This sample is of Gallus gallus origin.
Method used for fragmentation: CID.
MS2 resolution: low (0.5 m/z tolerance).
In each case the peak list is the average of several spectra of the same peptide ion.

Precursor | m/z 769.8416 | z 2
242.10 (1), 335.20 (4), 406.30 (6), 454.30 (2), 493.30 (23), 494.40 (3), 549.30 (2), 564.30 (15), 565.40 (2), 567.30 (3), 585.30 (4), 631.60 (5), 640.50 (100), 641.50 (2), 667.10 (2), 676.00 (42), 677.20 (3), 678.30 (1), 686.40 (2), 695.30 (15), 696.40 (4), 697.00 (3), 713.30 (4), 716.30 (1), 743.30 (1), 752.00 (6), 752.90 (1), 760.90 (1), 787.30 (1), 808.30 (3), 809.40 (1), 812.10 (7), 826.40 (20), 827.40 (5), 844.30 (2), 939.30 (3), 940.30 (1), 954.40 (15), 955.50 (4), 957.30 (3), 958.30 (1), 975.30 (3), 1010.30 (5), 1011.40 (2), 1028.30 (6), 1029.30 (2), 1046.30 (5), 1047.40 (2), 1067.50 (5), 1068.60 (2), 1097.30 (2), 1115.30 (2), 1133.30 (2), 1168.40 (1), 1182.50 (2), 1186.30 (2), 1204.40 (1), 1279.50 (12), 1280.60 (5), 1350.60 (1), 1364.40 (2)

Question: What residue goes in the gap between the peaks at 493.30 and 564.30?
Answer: Observed 71.00, residue mass 71.04, matched to alanine (A).

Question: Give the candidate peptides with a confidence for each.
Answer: STAPDLQMMASAC(+57.02)R
Posterior probability: 0.99

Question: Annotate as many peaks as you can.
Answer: 335.20 = y2, 406.30 = y3, 454.30 = b5-18, 493.30 = y4, 494.40 = y4 iso1, 564.30 = y5, 565.40 = y5 iso1, 567.30 = b6-18, 585.30 = b6, 640.50 = y11(2+), 676.00 = y12(2+), 695.30 = y6, 713.30 = b7, 808.30 = y7-18, 826.40 = y7 or b8-18, 844.30 = b8, 954.40 = y8, 955.50 = y8 iso1, 957.30 = b9-18, 975.30 = b9, 1046.30 = b10, 1047.40 = b10 iso1, 1067.50 = y9, 1068.60 = y9 iso1, 1279.50 = y11, 1280.60 = y11 iso1